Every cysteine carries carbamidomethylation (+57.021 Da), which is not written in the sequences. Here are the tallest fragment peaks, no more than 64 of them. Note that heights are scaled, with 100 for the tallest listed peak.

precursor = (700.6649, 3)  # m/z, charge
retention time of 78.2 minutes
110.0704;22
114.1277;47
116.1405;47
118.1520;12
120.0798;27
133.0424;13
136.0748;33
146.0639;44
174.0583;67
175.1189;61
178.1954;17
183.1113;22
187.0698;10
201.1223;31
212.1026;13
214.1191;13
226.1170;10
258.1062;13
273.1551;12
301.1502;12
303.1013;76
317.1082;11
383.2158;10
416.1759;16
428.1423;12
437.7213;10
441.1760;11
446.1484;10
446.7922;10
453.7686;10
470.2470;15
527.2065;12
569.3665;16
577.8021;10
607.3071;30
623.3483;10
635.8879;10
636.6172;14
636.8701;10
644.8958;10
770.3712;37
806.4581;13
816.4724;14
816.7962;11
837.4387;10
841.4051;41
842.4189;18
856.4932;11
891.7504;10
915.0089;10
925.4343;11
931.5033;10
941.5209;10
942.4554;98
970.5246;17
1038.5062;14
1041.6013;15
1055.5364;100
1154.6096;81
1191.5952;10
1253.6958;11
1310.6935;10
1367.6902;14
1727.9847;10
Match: (ac)-MEVEDSGGVVLTAYHSHAR, high
Chemical formula: C89H138N26O31S; Monoisotopic mass: 2098.9742 Da; Precursor error: -0.6 ppm; Share of listed intensity explained: 56%; Cleavages seen: 12 of 18; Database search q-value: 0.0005; Protein: Rho GTPase-activating protein 28 (Arhgap28, Q8BN58); Residues: 1-19; Species: Mus musculus; Measured neutral mass: 2098.973 Da
Explained peaks: y1 at 175.1189 | y3 at 383.2158 | y4 at 470.2470 | y5 at 607.3071 | y6 at 770.3712 | y7 at 841.4051 | y8 at 942.4554 | y9 at 1055.5364 | y10 at 1154.6096 | y10 2+ at 577.8021 | y12 at 1310.6935 | b1 at 174.0583 | b2 at 303.1013 | y8-NH3 at 925.4343 | y9-NH3 at 1038.5062 | a1 at 146.0639 | internal GGV at 214.1191 | internal SGGV at 301.1502 | internal DSGG at 317.1082 | immonium H at 110.0704 | immonium Y at 136.0748

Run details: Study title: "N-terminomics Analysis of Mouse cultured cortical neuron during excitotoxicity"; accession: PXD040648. The sample was sourced from Mus musculus. Recorded for this sample: strain: C57BL/6; material: primary cortical neurons (embryonic, 7 days in vitro); medium: neurobasal medium with B27; extract: N-terminal peptide enrichment (TAILS); fraction: fraction 2. The peptides result from digestion with trypsin. Peptides were fragmented with HCD and the spectra were recorded on LTQ Orbitrap.